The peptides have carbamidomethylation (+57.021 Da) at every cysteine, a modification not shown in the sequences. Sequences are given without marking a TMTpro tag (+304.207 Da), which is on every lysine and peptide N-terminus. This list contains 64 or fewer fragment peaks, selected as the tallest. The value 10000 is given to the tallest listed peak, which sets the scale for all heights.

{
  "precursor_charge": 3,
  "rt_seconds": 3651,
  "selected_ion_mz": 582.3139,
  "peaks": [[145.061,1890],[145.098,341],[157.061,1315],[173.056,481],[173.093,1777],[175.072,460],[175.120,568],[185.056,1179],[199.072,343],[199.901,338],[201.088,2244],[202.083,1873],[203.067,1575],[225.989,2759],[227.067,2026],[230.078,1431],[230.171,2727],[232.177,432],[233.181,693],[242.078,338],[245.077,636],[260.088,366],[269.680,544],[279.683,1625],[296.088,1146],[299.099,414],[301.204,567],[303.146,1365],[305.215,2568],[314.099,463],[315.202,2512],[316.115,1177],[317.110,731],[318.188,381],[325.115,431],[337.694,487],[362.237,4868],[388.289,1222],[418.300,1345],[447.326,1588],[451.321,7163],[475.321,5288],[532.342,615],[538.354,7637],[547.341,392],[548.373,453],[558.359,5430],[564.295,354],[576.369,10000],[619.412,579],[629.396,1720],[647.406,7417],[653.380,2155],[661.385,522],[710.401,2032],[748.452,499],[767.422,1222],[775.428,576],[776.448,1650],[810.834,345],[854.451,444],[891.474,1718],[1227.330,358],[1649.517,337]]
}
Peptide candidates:
1. GLTAEDSGGDSK (prob. 99%)
Chemical formula: C60[13C]14H123N15[15N]4O28 | Error: +3.6 ppm | Intensity explained: 78% | Bonds covered: 11 of 11 | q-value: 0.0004
Explained peaks: 145.061 (int. SG) | 145.098 (int. TA-CO) | 173.056 (int. GD) | 173.093 (int. TA) | 175.072 (int. DS-CO) | 185.056 (int. DS-H2O) | 201.088 (int. AE) | 202.083 (int. SGG) | 203.067 (int. DS) | 227.067 (int. ED-H2O) | 230.078 (int. GGD) | 242.078 (int. DSG-H2O) | 245.077 (int. ED) | 260.088 (int. DSG) | 269.680 (y2++) | 305.215 (tag ion) | 316.115 (int. AED) | 317.110 (int. DSGG) | 318.188 (y3-H2O++) | 362.237 (b1+) | 447.326 (a2+) | 451.321 (y1+) | 475.321 (b2+) | 538.354 (y2+) | 548.373 (a3+) | 558.359 (b3-H2O+) | 576.369 (b3+) | 619.412 (a4+) | 629.396 (b4-H2O+) | 647.406 (b4+) | 653.380 (y3+) | 710.401 (y4+) | 748.452 (a5+) | 767.422 (y5+) | 776.448 (b5+) | 854.451 (y6+) | 891.474 (b6+)

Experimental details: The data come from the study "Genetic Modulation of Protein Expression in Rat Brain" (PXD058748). The sample was prepared from Rattus norvegicus. Experimental condition: material: whole brain. The protease used was trypsin. Instrument: Orbitrap Fusion, HCD.